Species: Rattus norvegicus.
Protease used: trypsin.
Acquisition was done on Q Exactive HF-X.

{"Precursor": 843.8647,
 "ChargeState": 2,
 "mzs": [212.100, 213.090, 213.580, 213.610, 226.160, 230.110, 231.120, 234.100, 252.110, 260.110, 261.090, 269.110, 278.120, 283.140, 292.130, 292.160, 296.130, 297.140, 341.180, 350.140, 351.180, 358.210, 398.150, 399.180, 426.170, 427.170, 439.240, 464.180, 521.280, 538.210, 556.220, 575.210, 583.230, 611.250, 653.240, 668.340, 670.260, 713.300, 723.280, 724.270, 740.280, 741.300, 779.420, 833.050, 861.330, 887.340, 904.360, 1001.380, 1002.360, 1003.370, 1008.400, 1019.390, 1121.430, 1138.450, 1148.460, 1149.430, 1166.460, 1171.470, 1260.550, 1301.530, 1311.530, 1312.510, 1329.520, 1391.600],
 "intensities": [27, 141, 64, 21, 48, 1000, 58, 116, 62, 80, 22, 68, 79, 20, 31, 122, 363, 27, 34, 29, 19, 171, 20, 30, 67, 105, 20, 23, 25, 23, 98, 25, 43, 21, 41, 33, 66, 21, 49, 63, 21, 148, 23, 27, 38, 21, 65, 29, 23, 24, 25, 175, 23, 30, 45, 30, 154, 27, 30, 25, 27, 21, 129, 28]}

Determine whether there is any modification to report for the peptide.
No modification to report.

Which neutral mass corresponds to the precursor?
Mass (neutral) 1685.715 Da, computed as (m/z − 1.00728) × 2.

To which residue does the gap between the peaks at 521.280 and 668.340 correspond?
Observed 147.060, residue mass 147.068, matched to phenylalanine (F).

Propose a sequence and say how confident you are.
GTHMENAYDFYKPN (0.99)

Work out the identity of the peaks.
230.11 (y(2)), 296.13 (b(3)), 1019.39 (b(9)), 358.21 (y(3)), 1166.46 (b(10)), 741.30 (b(7)), 213.09 (y(2)-NH3), 1329.52 (b(11)), 427.17 (b(4)), 556.22 (b(5)), 278.12 (b(3)-H2O), 670.26 (b(6)), 904.36 (b(8)), 724.27 (b(7)-NH3), 723.28 (b(7)-H2O), 1148.46 (b(10)-H2O), 653.24 (b(6)-NH3), 341.18 (y(3)-NH3), 668.34 (y(5)), 1260.55 (y(10)), 399.18 (a(4)), 1149.43 (b(10)-NH3), 1001.38 (b(9)-H2O), 1391.60 (y(11)), 1311.53 (b(11)-H2O), 1301.53 (a(11)), 575.21 (b(10)-NH3(2+)), 521.28 (y(4)), 1003.37 (b(9)-NH3 isotope), 538.21 (b(5)-H2O), 1002.36 (b(9)-NH3), 464.18 (int(NAYD)), 261.09 (int(ME)), 887.34 (b(8)-NH3), 713.30 (a(7)), 1312.51 (b(11)-NH3), 398.15 (int(HME))

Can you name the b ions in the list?
b3, b4, b5, b6, b7, b8, b9, b10 and b11.

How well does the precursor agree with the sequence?
The theoretical m/z is 843.8645, which gives an error of +0.3 ppm.

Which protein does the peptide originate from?
Hydroxymethylglutaryl-CoA synthase, mitochondrial (Hmgcs2, P22791), residues 232 to 245.

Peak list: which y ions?
y2, y3, y4, y5, y10 and y11.